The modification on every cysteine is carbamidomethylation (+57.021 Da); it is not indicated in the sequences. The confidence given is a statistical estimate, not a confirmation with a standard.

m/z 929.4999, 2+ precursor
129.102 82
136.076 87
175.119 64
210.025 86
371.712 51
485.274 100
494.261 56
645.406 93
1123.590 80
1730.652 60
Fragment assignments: y1 +R 175.119, y5 645.406, y9 1123.590, b4 485.274, immonium Y 136.076
Sequence: KLQDHLYEGEPLFLR, probable, 90%
Modified residues: none
Backbone bonds with an ion: 4 of 14
Protein's organism: Leishmania tarentolae
Stretches of unproven order: K1-D4, H5-L6, Y7-E10, P11-L14

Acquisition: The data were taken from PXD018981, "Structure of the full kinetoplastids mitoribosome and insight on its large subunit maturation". The study's record names Leishmania tarentolae and Trypanosoma cruzi cruzi. Proteolysis: trypsin. Instrument = Q Exactive; fragmentation = HCD.